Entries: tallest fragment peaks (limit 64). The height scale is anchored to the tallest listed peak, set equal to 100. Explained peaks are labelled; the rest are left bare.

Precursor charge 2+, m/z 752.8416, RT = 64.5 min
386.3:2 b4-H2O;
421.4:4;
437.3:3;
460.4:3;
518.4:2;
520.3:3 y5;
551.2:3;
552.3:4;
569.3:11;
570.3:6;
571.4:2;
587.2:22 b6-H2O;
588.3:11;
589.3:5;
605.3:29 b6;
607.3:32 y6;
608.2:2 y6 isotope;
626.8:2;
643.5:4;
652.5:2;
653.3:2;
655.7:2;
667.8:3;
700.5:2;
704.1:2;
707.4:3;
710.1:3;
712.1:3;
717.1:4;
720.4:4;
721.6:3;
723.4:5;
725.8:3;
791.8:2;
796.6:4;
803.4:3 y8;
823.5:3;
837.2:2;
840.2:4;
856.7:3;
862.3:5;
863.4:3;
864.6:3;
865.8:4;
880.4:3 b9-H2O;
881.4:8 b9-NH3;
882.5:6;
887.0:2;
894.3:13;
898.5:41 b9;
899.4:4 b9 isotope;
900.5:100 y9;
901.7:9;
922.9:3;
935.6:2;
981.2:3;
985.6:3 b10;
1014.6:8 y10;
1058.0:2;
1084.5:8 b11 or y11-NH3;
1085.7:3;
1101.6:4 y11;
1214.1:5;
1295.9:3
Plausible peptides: {"NTSTSNPPVSVEGSE": 0.99}
Mods: none; Formula: C60H97N17O28; Theoretical neutral mass: 1503.6689 Da; Mass error: -0.2 ppm; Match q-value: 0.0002; Protein match: Vesicle-associated membrane protein-associated protein scs2 (scs2, O60119); Order taken from the database: N1-T4, P8-V9, V11-E15

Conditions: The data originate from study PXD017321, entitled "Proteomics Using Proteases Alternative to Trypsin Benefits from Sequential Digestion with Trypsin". The biological material was derived from Schizosaccharomyces pombe OY26. Cells lysed in RIPA with protease inhibitors, short in-gel run on 4-12% Bis-Tris gel, reduction/alkylation, in-gel digestion (AspN or GluC, 16 h), C18 StageTip desalting; nanoLC C18 110 min gradient, Orbitrap Elite, top-20 CID in ion trap. Conditions of this sample: strain: oy26; material: whole cell lysate; extract: in-gel digest with GluC. The proteins were cleaved with Glu-C. Fragmentation: CID; instrument: LTQ Orbitrap Elite. Fragment m/z values are accurate only to about 0.5.